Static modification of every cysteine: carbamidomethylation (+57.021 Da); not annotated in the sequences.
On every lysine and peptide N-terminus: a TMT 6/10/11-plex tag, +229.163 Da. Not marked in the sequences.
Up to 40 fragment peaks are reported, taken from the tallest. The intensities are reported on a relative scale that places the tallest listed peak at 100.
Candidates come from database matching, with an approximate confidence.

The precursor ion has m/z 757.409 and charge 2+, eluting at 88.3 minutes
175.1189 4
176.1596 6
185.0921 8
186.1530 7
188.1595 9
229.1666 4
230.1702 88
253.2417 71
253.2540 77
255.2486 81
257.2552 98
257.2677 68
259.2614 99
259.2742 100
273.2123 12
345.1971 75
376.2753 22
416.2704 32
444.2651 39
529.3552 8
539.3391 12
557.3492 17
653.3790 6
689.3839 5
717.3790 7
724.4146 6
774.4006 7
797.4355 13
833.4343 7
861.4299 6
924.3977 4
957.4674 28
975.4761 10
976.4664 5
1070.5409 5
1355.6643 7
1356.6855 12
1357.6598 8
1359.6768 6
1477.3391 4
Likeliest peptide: DVICGSNYK
Probability: 0.99
Matched intensity: 36%
Protein: Low-density lipoprotein receptor-related protein 4 (MGAL_10B001172, A0A8B6GDJ8)
Organism: Mytilus galloprovincialis
Measured neutral mass: 1512.803 Da
Order not shown by the fragments: none
Identified fragments: {"tag ion": 230.17, "b1": 345.20, "y1": 376.28, "a2": 416.27, "b2": 444.27, "a3": 529.36, "y2": 539.34, "b3": 557.35, "y3": 653.38, "a4": 689.38, "b4": 717.38, "b5": 774.40, "y5": 797.44, "a6": 833.43, "b6": 861.43, "y6": 957.47, "b7": 975.48, "y7": 1070.54}

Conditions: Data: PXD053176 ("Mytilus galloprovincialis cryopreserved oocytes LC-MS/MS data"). The specimen is from Mytilus galloprovincialis. Experimental condition: material: oocytes; multiplexed conditions: seawater control, DMSO 1.5 M, ethylene glycol 1.5 M, each cryoprotectant with flash freezing or monitored slow freezing; fraction: 4. The peptides result from digestion with trypsin. What were the spectra measured on? LTQ Orbitrap Elite.